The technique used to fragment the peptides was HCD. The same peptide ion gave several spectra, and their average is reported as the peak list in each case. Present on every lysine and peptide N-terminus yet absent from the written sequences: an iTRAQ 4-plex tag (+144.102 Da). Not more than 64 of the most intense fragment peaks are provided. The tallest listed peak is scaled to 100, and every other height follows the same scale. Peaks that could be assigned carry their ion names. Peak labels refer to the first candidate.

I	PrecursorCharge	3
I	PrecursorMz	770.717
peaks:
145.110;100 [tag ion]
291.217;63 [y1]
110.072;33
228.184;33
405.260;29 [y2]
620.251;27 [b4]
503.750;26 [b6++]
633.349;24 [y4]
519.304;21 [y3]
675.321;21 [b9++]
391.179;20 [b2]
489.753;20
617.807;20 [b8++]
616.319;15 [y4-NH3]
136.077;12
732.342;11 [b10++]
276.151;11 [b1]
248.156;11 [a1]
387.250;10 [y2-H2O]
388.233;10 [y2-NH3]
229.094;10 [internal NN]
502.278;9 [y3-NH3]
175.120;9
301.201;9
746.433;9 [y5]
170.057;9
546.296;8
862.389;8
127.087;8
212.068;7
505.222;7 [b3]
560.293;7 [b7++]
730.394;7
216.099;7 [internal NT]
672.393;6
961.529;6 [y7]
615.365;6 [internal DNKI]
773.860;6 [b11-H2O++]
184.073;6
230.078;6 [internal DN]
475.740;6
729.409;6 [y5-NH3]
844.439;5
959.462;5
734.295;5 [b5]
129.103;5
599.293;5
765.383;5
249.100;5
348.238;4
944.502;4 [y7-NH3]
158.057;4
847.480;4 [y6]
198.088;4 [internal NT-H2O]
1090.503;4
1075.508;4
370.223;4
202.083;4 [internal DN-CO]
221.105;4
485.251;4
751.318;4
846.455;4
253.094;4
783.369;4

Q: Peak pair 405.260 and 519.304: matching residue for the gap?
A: Peak-to-peak difference 114.044; matches asparagine (N), residue mass 114.043.

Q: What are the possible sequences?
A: MDNDNKIDDNTLNNNK
Confidence: confident